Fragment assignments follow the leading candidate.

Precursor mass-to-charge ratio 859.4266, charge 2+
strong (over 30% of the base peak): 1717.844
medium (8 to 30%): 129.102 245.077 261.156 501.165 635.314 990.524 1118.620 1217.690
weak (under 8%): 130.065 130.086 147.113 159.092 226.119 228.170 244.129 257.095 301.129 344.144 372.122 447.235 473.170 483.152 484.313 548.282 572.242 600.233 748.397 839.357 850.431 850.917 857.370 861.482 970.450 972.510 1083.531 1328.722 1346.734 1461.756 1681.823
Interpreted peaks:
* 129.10 = y1-H2O
* 130.09 = y1-NH3
* 147.11 = y1
* 159.09 = immonium W
* 228.17 = int. VK
* 244.13 = y2-NH3
* 245.08 = int. DE
* 257.10 = b2
* 261.16 = y2
* 301.13 = int. WN
* 344.14 = int. DEV
* 372.12 = b3
* 447.24 = y3
* 473.17 = a4
* 483.15 = b4-H2O
* 484.31 = int. KEII
* 501.17 = b4
* 548.28 = y4
* 572.24 = a5
* 600.23 = b5
* 635.31 = y5
* 748.40 = y6
* 839.36 = b7-H2O
* 850.92 = precursor-NH3²⁺
* 857.37 = b7
* 861.48 = y7
* 970.45 = b8
* 972.51 = y8-H2O
* 990.52 = y8
* 1083.53 = b9
* 1118.62 = y9
* 1217.69 = y10
* 1328.72 = y11-H2O
* 1346.73 = y11
* 1461.76 = y12
* 1717.84 = precursor
Call: C[+39.9949]LDEVKEIISTWNK
Reliability: more likely than not
Other possibilities: -
Neutral mass: 1716.839 Da

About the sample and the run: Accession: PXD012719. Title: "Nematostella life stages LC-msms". The biological source of the sample is Nematostella vectensis. Protease used: trypsin. Acquired on Q Exactive. Charge deconvolution was applied to those fragments whose charge was readable.